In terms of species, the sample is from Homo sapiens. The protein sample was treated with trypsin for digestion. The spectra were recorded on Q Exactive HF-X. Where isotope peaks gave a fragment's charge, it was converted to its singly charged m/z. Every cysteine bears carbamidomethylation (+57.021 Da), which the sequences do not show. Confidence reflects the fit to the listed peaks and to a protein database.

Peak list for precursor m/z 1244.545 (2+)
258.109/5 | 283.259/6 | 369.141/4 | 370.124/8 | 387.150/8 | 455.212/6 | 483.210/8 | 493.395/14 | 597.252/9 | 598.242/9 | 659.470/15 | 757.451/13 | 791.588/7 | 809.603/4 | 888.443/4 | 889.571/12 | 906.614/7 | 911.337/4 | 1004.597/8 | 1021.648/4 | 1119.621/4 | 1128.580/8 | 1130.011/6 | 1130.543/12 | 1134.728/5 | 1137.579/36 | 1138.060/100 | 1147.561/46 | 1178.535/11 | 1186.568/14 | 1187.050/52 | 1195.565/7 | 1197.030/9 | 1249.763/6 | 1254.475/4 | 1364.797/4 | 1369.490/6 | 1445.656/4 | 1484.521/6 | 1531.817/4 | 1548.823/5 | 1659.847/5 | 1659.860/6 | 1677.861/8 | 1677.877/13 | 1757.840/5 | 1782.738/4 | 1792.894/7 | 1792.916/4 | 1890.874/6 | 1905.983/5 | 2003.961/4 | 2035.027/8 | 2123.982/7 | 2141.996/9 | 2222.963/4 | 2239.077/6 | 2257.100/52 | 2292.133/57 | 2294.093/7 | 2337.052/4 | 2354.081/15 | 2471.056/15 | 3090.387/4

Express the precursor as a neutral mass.
With 1.00728 as the proton mass, (m/z − 1.00728) × 2 = 2487.075 Da.

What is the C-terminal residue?
Lysine [K].

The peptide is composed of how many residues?
It contains 20 residues.

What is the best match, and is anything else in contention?
- QEEIDES(+79.97)DDDLDDK(+4.03)PS(+79.97)PIK(+4.03)K(+4.03) [0.99]

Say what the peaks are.
258.109 = b2, 283.259 = y2, 369.141 = b3-H2O, 370.124 = b3-NH3, 387.150 = b3, 483.210 = b4-NH3, 493.395 = y4, 597.252 = b5-H2O, 598.242 = b5-NH3, 659.470 = y6-H3PO4, 757.451 = y6, 791.588 = y7-H3PO4, 888.443 = y15-H3PO4^2, 889.571 = y7, 906.614 = y8-H3PO4, 1004.597 = y8, 1021.648 = y9-H3PO4, 1119.621 = y9, 1134.728 = y10-H3PO4, 1195.565 = precursor-H3PO4^2, 1249.763 = y11-H3PO4, 1364.797 = y12-H3PO4, 1369.490 = b11, 1484.521 = b12, 1890.874 = y16-H3PO4, 2003.961 = y17-H3PO4